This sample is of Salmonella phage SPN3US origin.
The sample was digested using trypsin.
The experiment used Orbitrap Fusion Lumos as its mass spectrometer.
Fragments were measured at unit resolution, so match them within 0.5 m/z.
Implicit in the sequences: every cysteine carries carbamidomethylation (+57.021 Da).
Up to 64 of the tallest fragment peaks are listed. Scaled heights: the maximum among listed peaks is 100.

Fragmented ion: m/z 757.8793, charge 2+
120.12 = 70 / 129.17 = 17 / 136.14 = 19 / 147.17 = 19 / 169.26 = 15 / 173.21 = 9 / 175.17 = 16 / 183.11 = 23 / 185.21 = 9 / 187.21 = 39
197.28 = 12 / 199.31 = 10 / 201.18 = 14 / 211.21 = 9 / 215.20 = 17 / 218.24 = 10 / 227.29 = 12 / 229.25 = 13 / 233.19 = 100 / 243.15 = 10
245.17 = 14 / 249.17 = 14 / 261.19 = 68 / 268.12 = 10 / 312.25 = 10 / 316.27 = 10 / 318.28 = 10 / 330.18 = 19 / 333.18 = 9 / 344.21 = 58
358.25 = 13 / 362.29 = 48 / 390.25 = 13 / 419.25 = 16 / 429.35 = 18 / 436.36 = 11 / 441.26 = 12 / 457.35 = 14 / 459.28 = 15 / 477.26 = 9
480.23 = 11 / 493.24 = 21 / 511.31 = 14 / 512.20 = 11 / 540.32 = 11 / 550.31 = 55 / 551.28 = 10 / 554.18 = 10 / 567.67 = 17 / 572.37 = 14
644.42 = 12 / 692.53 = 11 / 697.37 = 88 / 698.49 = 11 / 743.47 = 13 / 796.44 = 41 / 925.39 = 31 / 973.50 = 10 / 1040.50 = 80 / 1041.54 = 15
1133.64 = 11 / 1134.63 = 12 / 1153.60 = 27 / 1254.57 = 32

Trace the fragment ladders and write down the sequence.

Neutral mass 1513.744 Da (precursor m/z 757.8793, 2+).

y series, C-terminal residue first, counted from water plus a proton (19.018):
y1 147.17: +128.15 = K/Q
y2 218.24: +71.07 = A
y ion 436.36: +218.12 = a gap that may be A + F, or A + M(+15.99), or M + S (this step gives no order)
y ion 493.24: +56.88 = G
y ion 550.31: +57.07 = G
y ion 697.37: +147.06 = F
y ion 796.44: +99.07 = V
y ion 925.39: +128.95 = E
y ion 1040.50: +115.11 = D
y ion 1153.60: +113.10 = L/I
y ion 1254.57: +100.97 = T
From the final y ion to the whole peptide (MH+): 260.18 = a gap that may be E + M, or F + L/I, or L/I + M(+15.99), or P + Y (this step gives no order)

b series, read from the N-terminus, beginning at a proton (1.007):
b2 261.19: +260.18 = a gap that may be E + M, or F + L/I, or L/I + M(+15.99), or P + Y (this step gives no order)
b3 362.29: +101.10 = T

Sequence with mass gaps: [260.18]TLDEVFGG[218.12]A(K/Q). Read L as L or I.

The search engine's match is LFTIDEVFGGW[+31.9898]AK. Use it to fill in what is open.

LF weighs 260.152, for the gap of 260.18.
W[+31.9898] weighs 218.069, for the gap of 218.12.
The whole peptide comes to 1513.745 Da, against 1513.744 measured.

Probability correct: 90%
Marked peaks: y1 (147.17) | y2 (218.24) | y3 (436.36) | y4 (493.24) | y5 (550.31) | y6 (697.37) | y7 (796.44) | y8 (925.39) | y9 (1040.50) | y10 (1153.60) | y11 (1254.57) | b2 (261.19) | b3 (362.29) | y1-H2O (129.17) | y2-NH3 (201.18) | y3-NH3 (419.25) | b2-H2O (243.15) | b3-H2O (344.21) | b4-H2O (457.35) | b5-H2O (572.37) | a2 (233.19) | imm F (120.12) | y5 13C (551.28) | y6 13C (698.49) | y9 13C (1041.54)